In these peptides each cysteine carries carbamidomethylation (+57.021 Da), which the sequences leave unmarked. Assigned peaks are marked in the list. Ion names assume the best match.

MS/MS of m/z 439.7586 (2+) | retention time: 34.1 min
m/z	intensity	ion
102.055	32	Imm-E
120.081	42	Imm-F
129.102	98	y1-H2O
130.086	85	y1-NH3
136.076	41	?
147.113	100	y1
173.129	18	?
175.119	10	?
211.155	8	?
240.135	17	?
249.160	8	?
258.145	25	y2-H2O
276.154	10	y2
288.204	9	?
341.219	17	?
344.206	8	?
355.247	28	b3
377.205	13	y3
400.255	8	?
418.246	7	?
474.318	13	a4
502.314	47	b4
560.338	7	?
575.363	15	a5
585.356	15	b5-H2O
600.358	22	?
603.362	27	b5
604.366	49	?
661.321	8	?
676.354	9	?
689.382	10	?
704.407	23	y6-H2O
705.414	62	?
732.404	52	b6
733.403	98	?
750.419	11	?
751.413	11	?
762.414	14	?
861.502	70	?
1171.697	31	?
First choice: RVVFTEK
Confidence: confident
PTMs: none; Elemental formula: C40H67N11O11; Mass error: +0.6 ppm; Matched intensity: 53%; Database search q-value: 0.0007; Observed mass: 877.503 Da

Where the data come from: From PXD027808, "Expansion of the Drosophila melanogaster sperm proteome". Source organism: Drosophila melanogaster. Proteolysis: trypsin. Acquired on Q Exactive.